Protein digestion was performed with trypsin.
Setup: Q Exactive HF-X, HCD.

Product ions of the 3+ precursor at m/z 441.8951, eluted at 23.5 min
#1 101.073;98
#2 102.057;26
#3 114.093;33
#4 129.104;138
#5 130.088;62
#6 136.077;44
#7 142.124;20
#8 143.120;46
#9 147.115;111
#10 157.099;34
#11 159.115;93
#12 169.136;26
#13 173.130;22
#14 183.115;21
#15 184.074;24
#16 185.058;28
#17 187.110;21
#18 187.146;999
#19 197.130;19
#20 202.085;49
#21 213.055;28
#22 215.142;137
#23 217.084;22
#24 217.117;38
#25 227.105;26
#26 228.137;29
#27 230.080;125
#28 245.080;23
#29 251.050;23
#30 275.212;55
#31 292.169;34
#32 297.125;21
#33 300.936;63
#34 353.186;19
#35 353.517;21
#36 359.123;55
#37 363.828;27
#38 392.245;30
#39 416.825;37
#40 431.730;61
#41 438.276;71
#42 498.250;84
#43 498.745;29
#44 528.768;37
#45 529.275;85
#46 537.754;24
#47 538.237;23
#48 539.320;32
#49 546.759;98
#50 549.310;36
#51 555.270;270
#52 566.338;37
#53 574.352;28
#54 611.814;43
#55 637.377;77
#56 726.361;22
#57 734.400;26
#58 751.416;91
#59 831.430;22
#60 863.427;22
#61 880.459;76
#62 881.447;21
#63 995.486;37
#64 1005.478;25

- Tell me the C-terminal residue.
  K, that is, lysine.

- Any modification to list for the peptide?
  No, there is none to report.

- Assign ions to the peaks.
  immonium Q: 101.073
immonium E: 102.057
y(1)-H2O: 129.104
y(1)-NH3: 130.088
immonium Y: 136.077
y(1): 147.115
a(2): 187.146
b(2)-H2O: 197.130
ND-CO internal: 202.085
b(2): 215.142
DE-CO internal: 217.084
LN internal: 228.137
ND internal: 230.080
DE internal: 245.080
y(2): 275.212
YK internal: 292.169
NDE internal: 359.123
y(7)-H2O++: 431.730
y(3): 438.276
y(8)++: 498.250
y(9)-NH3++: 546.759
y(4)-NH3: 549.310
y(9)++: 555.270
y(4): 566.338
y(10)++: 611.814
y(5): 637.377
y(6)-NH3: 734.400
y(6): 751.416
y(7)-NH3: 863.427
y(7): 880.459
y(8): 995.486

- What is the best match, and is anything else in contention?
  TLNDENAQYKK
Reliability: 0.99

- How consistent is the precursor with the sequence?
  Against the calculated m/z of 441.8895, the error is +12.7 ppm.

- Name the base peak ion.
  Peak at m/z 187.146, assigned a(2): the first 2 residues (TL), charge 1+, minus CO.

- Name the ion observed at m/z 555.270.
  Assignment for m/z 555.270: y(9)++, i.e. the last 9 residues (NDENAQYKK), charge 2+.